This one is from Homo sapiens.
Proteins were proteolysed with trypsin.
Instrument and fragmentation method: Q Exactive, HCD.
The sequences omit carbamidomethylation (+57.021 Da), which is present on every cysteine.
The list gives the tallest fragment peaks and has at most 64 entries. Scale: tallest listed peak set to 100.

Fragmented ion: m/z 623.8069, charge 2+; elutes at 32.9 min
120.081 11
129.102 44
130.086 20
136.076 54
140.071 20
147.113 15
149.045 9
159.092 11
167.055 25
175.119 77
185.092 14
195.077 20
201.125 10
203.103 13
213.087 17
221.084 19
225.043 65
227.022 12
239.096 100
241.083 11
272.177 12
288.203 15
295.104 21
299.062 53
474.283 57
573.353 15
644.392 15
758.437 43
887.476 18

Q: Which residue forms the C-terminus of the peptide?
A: Arginine [R].

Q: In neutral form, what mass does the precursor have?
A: 1245.599 Da; that is (m/z − 1.00728) times 2.

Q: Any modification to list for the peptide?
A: None to report.

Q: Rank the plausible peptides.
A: {"ETEENAVWIR": "99%"}

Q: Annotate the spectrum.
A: 175.119 [y1], 474.283 [y3], 758.437 [y6], 887.476 [y7], 213.087 [b2-H2O], 573.353 [y4], 644.392 [y5], 288.203 [y2], 203.103 [a2], 159.092 [imm. W]

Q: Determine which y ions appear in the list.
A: y1, y2, y3, y4, y5, y6 and y7.

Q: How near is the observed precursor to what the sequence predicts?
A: The calculated value is m/z 623.8068, and the resulting error is +0.2 ppm.

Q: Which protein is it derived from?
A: Centromere protein N (CENPN, Q96H22), residues 125 to 134.

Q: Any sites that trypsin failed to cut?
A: No missed sites.